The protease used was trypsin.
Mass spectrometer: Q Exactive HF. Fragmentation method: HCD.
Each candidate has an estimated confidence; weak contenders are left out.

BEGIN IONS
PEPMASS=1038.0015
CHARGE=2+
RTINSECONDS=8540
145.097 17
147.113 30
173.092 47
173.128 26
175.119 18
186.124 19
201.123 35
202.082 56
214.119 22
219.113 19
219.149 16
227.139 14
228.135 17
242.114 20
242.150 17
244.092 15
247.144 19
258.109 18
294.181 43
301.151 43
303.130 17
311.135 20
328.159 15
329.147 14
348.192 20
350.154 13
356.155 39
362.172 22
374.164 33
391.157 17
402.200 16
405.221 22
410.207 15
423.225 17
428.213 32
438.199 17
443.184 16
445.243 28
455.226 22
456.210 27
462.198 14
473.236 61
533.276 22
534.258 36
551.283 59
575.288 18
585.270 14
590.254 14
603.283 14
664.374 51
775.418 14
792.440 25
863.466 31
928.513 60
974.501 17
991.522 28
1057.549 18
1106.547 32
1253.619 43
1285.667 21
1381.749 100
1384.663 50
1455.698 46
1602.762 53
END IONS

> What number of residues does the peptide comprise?
Peptide length = 18 residues.

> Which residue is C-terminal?
Lysine, symbol K.

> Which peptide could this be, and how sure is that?
ATSNVFAMFDQAQIQEFK - 0.99

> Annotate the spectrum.
| m/z | ion |
|---|---|
| 145.097 | a2 |
| 147.113 | y1 |
| 173.092 | b2 |
| 186.124 | int. NV-CO |
| 202.082 | int. SN |
| 214.119 | int. NV |
| 219.113 | int. FA |
| 219.149 | int. VF-CO |
| 242.114 | b3-H2O |
| 242.150 | int. QI |
| 244.092 | int. DQ |
| 247.144 | int. VF |
| 258.109 | int. QE |
| 294.181 | y2 |
| 301.151 | int. SNV |
| 303.130 | int. TSN |
| 350.154 | int. FAM |
| 356.155 | b4-H2O |
| 374.164 | b4 |
| 402.200 | int. TSNV |
| 423.225 | y3 |
| 445.243 | a5 |
| 455.226 | b5-H2O |
| 456.210 | b5-NH3 |
| 462.198 | int. FDQA |
| 473.236 | b5 |
| 533.276 | y4-H2O |
| 534.258 | y4-NH3 |
| 551.283 | y4 |
| 603.283 | b6-NH3 |
| 664.374 | y5 |
| 863.466 | y7 |
| 974.501 | y8-NH3 |
| 991.522 | y8 |
| 1106.547 | y9 |
| 1253.619 | y10 |
| 1384.663 | y11 |
| 1455.698 | y12 |
| 1602.762 | y13 |

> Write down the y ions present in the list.
y1, y2, y3, y4, y5, y7, y8, y9, y10, y11, y12 and y13.

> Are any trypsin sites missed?
The peptide contains none.